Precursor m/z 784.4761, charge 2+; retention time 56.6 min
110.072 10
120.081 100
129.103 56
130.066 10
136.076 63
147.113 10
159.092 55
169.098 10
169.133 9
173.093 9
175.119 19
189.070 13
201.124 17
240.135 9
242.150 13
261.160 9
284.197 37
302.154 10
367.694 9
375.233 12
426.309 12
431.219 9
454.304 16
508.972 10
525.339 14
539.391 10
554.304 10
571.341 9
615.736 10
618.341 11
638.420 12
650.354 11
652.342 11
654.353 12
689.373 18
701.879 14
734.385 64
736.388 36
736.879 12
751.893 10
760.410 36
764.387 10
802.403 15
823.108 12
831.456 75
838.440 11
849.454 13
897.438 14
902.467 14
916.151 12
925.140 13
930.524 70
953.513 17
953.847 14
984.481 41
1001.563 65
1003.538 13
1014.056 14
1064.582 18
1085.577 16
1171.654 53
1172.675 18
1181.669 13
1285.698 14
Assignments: 175.119 y1, 618.341 y6, 689.373 y7, 760.410 y8, 831.456 y9, 930.524 y10, 1001.563 y11, 1171.654 y13, 284.197 b3, 454.304 b5, 638.420 b7, 426.309 a5, 242.150 GLA internal, 302.154 AVM internal
Leading candidate: GLLLGLAVAAAAVMAAR
Match probability: 0.99
Elemental formula: C70H126N20O18S
Error: +6.2 ppm
Cleavages seen: 10 of 16
Protein: Neuferricin (CYB5D2, Q8WUJ1)
Position in protein: 8-24
Order not shown by the fragments: G1-L3, A12-A16

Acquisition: Species of origin: Homo sapiens. Peptides were produced with trypsin as the protease. Fragmentation type: HCD.